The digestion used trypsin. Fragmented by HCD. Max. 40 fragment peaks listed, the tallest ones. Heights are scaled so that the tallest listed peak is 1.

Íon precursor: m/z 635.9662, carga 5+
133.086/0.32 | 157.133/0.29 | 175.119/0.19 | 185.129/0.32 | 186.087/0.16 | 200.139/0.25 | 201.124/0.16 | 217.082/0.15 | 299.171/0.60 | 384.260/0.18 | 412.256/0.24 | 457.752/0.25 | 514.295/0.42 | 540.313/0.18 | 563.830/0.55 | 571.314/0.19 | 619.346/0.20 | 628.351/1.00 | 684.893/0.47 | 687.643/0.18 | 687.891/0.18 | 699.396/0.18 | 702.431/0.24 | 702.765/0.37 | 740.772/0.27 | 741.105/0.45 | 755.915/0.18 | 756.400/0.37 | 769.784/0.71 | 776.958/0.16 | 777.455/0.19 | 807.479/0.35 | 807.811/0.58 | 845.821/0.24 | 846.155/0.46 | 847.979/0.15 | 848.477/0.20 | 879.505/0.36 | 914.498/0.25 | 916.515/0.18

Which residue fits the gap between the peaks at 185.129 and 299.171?
The observed gap, 114.042, agrees with the residue mass of asparagine (N), 114.043.

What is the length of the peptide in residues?
It has 28 residues.

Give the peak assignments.
y1 (175.119); y4 (571.314); y7 (914.498); y7^2 (457.752); y8^2 (514.295); y9^2 (563.830); y10^2 (628.351); y11^2 (684.893); y13^2 (776.958); y18^3 (702.431); y19^3 (740.772); y20^3 (769.784); y21^3 (807.479); y22^3 (845.821); y23^3 (879.505); b2 (185.129); b3 (299.171); b4 (412.256); b5 (540.313); b14^2 (755.915); b16^2 (847.979); y10-H2O^2 (619.346); a2 (157.133); a4 (384.260); internal AN (186.087); internal LS (201.124); internal TD (217.082); y18^3 iso1 (702.765); y19^3 iso1 (741.105); y13^2 iso1 (777.455); y21^3 iso1 (807.811); y22^3 iso1 (846.155); b16^2 iso1 (848.477)

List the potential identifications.
* IANLQTDLSDGLRLIALLEVLSQKKMHR (very high)

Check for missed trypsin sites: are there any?
n = 3; after R13, K24 and K25.